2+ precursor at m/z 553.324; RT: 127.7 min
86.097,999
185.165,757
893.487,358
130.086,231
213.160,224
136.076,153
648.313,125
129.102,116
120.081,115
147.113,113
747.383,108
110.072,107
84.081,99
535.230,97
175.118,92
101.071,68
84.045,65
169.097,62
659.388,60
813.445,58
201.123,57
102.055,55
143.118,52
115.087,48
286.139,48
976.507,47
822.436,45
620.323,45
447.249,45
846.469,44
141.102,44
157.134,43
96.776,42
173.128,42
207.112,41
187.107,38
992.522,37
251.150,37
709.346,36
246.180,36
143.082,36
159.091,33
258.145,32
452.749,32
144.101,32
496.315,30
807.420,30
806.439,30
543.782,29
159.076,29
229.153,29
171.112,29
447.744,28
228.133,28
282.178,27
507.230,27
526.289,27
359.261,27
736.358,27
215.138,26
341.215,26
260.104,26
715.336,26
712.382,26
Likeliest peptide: LVSFYHLVK
Confidence in the match: 99%
PTMs: none
Elemental formula: C55H84N12O12
Bonds covered: 8 of 8
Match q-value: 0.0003
Fragment annotation: K-NH3 immonium (84.081), L/I immonium (86.097), H immonium (110.072), F immonium (120.081), y1-H2O (129.102), y1-NH3 (130.086), Y immonium (136.076), y1 (147.113), int VS-H2O (169.097), a2 (185.165), int VS (187.107), b2 (213.160), y2-NH3 (229.153), y2 (246.180), int HL (251.150), b3-H2O (282.178), y3 (359.261), b4 (447.249), y4 (496.315), int SFYH (535.230), y5 (659.388), b6 (747.383), y6 (806.439), y7 (893.487), y8 (992.522)

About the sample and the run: Enzyme used for proteolysis: trypsin. Measured on Q Exactive (HCD).